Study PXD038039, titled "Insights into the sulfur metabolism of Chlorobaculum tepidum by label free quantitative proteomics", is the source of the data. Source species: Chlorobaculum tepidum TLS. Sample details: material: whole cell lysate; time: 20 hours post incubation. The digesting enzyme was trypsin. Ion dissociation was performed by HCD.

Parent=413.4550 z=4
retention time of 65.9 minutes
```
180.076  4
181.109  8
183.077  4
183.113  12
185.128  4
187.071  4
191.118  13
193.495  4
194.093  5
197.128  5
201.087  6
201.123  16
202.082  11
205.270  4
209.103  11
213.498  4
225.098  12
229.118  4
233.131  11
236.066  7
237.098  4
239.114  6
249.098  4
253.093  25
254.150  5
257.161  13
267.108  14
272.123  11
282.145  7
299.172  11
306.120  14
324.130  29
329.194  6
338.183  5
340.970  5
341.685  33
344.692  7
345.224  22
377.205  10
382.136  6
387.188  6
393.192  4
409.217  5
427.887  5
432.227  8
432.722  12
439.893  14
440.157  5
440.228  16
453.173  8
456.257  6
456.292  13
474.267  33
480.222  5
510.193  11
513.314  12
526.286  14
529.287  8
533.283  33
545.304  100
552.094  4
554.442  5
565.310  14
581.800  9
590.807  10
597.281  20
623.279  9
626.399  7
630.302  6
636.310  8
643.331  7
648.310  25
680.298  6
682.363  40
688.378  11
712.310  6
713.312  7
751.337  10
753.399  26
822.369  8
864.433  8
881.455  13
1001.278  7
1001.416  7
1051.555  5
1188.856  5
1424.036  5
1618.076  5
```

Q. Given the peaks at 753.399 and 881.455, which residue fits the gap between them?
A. Gap of 128.056 observed, consistent with residue mass 128.059 for glutamine (Q).

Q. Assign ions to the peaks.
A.
m/z 345.224: y3 +AVR
m/z 474.267: y4 +E
m/z 545.304: y5 +A
m/z 682.363: y6 +H
m/z 341.685: y6(2+)
m/z 753.399: y7 +A
m/z 377.205: y7(2+)
m/z 881.455: y8 +Q
m/z 1051.555: y10 +GL
m/z 526.286: y10(2+)
m/z 590.807: y11(2+) +E
m/z 439.893: y12(3+) +H
m/z 257.161: y2-NH3
m/z 456.257: y4-H2O
m/z 864.433: y8-NH3
m/z 432.227: y8-H2O(2+)
m/z 432.722: y8-NH3(2+)
m/z 581.800: y11-H2O(2+)
m/z 191.118: a2
m/z 181.109: int. AH-CO
m/z 183.077: int. AE-H2O
m/z 187.071: int. AD
m/z 201.087: int. AE
m/z 209.103: int. AH
m/z 225.098: int. DH-CO
m/z 239.114: int. HE-CO
m/z 249.098: int. HE-H2O
m/z 253.093: int. DH
m/z 267.108: int. HE
m/z 272.123: int. AEA
m/z 299.172: int. GLQ
m/z 324.130: int. ADH
m/z 382.136: int. DHE
m/z 453.173: int. ADHE
m/z 440.228: y12(3+) M+1

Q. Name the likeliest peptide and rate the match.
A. FADHEGLQAHAEAVR 0.99

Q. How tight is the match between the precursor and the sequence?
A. The m/z should be 413.4550 in theory, so the error is -0.1 ppm.